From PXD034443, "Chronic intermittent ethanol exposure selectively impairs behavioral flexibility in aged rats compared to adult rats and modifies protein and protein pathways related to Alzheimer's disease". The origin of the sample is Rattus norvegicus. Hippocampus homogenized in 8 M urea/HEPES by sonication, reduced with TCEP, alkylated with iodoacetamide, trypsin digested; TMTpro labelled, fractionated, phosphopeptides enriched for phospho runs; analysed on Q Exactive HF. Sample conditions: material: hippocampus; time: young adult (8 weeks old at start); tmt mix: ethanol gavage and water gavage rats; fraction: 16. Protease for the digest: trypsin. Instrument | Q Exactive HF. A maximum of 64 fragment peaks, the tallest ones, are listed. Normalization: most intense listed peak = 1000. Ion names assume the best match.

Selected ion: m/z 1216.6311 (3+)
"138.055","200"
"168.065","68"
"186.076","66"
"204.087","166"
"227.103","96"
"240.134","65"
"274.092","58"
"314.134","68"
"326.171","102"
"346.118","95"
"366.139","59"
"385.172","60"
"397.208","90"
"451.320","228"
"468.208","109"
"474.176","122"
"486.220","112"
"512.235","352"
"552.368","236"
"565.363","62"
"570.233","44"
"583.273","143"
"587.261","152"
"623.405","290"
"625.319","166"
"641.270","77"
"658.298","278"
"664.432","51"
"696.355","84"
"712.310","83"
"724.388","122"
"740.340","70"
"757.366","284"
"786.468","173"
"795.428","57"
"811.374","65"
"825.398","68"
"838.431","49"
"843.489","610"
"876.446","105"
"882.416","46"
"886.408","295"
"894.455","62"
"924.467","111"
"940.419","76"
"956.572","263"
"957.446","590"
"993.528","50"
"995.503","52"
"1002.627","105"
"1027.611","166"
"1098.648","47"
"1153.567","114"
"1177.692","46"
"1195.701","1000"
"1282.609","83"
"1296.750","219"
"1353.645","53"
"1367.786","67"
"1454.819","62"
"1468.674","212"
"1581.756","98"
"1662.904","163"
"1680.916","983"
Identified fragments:
- 451.320: y1+
- 552.368: y2+
- 623.405: y3+
- 786.468: y4+
- 843.489: y5+
- 956.572: y6+
- 1027.611: y7+
- 1098.648: y8+
- 1195.701: y9+
- 1296.750: y10+
- 1367.786: y11+
- 1454.819: y12+
- 1680.916: y14+
- 346.118: b3+
- 474.176: b4+
- 587.261: b5+
- 658.298: b6+
- 757.366: b7+
- 886.408: b8+
- 957.446: b9+
- 1153.567: b11+
- 1282.609: b12+
- 1353.645: b13+
- 1468.674: b14+
- 1581.756: b15+
- 1177.692: y9-H2O+
- 1662.904: y14-H2O+
- 570.233: b5-NH3+
- 641.270: b6-NH3+
- 740.340: b7-NH3+
- 940.419: b9-NH3+
- 227.103: int PE
- 240.134: int PAA
- 314.134: int PES
- 326.171: int PVE
- 385.172: int PESA
- 397.208: int VEAP
- 486.220: int PESAT
- 512.235: int PVEAD
- 583.273: int PESATP
- 625.319: int PVEADL
Likeliest peptide: C[Carbamidomethyl]GQQLAVEAPVEADLVSTVPESATPAALGYATK[TMTpro] (99%)
Molecular formula: C153[13C]7H260N38[15N]2O54S
Bonds covered: 25 of 32
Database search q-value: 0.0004
Source protein: Amidophosphoribosyltransferase (Ppat, P35433)
Taxon: Rattus norvegicus
Neutral mass: 3646.871 Da
Residues the ladder does not order: C1-Q3, P10-V11, V16-V19, P20-E21